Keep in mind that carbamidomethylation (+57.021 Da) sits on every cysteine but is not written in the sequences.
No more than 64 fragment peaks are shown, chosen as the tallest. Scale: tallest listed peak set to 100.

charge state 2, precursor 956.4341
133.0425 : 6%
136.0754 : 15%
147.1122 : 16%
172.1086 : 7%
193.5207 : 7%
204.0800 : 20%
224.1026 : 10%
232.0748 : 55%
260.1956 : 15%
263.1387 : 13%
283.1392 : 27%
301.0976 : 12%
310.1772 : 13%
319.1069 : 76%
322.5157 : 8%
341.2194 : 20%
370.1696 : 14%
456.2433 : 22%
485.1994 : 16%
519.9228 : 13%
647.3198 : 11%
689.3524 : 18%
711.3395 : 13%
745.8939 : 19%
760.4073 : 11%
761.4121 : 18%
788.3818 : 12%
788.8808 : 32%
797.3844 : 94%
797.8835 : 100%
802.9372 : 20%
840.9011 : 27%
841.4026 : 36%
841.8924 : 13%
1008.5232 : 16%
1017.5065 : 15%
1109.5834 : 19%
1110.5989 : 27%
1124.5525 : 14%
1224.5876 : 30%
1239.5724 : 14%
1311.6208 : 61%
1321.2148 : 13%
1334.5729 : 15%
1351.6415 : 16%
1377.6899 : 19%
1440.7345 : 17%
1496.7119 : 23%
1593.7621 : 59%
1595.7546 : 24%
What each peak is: 147.11 is y1 +K; 260.20 is y2 +L; 647.32 is y5 +EEE; 760.41 is y6 +L; 1008.52 is y8 +TF; 1224.59 is y10 +DT; 1311.62 is y11 +S; 1496.71 is y13 +GQ; 1593.76 is y14 +P; 797.38 is y14++; 840.90 is y15++ +S; 232.07 is b2 +CA; 319.11 is b3 +S; 711.34 is y12-H2O++; 788.38 is y14-H2O++; 301.10 is b3-H2O; 133.04 is a1; 204.08 is a2; 283.14 is internal PGQ; 370.17 is internal SPGQ; 485.20 is internal PGQSD; 797.88 is y14++ 13C; 841.40 is y15++ 13C
Candidate sequences:
* CASPGQSDTTFLEEELK [0.99]
Calculated mass: 1910.8568 Da
Bonds covered: 10 of 16
Protein: Glucose 1,6-bisphosphate synthase (Pgm2l1, Q8CAA7)
Residues: 582-598
Organism: Mus musculus
Neutral mass: 1910.854 Da
Specificity: one end was not made by the enzyme
Order not fixed by the main ion series: C1-A2, G5-Q6, D8-T9, T10-F11

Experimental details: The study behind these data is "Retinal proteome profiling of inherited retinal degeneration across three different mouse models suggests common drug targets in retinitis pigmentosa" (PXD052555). Taxonomy: Mus musculus. Experimental condition: material: retina; genotype: Pde6b rd10 homozygous; health: retinitis pigmentosa model; time: postnatal day 38; setting: dark rearing to postnatal day 28, then cyclic light rearing for 9 days; sex: male. The digest was prepared with trypsin. MS instrument: Q Exactive | fragmentation: HCD.